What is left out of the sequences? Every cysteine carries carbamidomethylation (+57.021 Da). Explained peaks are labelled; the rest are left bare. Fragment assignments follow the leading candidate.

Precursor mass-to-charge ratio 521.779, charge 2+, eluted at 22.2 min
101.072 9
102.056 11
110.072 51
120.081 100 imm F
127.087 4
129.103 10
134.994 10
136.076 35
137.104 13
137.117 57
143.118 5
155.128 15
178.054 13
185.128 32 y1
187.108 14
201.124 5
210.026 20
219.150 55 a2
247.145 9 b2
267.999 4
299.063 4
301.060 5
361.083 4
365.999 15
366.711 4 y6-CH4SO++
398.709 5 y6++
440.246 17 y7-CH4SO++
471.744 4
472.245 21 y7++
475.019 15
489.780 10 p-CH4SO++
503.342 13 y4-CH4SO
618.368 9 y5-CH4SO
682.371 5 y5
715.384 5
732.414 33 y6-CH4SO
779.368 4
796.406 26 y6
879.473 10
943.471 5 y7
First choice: VFNDM[Oxidation]K[Label:13C(6)15N(2)]VR[Label:13C(6)15N(4)], secure, 98%
Mods: oxidation on M5, a heavy SILAC label on K6 and a heavy SILAC label on R8
Formula: C32[13C]12H73N7[15N]6O13S
Explained intensity: 50%
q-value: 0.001
Neutral mass: 1041.543 Da

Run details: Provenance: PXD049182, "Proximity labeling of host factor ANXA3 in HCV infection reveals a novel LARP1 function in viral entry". Conditions of this sample: organism: Homo sapiens; hepatitis C virus; strain: Huh7.5; material: cell lysate streptavidin pull-down; extract: biotinylated proteins, streptavidin enrichment, in-gel trypsin digest. Cleaved with trypsin. Acquisition: HCD on Q Exactive.